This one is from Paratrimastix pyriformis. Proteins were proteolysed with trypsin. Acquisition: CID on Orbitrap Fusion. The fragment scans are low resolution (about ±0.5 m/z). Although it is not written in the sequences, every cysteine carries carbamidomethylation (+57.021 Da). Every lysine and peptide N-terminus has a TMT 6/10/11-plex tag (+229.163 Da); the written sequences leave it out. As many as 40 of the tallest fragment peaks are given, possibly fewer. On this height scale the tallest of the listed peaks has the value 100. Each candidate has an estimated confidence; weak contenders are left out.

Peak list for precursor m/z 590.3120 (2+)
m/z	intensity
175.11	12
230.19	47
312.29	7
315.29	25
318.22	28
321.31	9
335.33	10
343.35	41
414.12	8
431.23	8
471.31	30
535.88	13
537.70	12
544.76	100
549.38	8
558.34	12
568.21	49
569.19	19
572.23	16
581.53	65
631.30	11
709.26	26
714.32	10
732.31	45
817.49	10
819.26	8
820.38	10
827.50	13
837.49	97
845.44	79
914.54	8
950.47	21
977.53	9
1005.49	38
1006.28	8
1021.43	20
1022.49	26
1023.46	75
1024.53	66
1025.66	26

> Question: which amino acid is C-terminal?
Arginine (R)

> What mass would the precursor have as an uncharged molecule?
Mass (neutral) 1178.609 Da, computed as (m/z − 1.00728) × 2.

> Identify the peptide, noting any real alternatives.
- IQCTLCR - 0.99

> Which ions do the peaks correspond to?
y1: 175.11
a1: 315.29
y2: 335.33
b1: 343.35
y3-17: 431.23
b2: 471.31
y4: 549.38
parent-18^2: 581.53
b3: 631.30
y5: 709.26
b4-18: 714.32
b4: 732.31
a5: 817.49
y6-18: 819.26
y6-17: 820.38
b5-18: 827.50
y6: 837.49
b5: 845.44
a6: 977.53
b6: 1005.49

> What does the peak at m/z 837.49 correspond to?
The peak at m/z 837.49 belongs to y6, i.e. the last 6 residues (QCTLCR), charge 1+.

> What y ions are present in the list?
y1, y2, y4, y5 and y6.

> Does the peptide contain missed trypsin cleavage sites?
Missed cleavages: none.

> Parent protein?
Protein kinase domain-containing protein (PAPYR_9454, A0ABQ8U8A8), residues 615 to 621.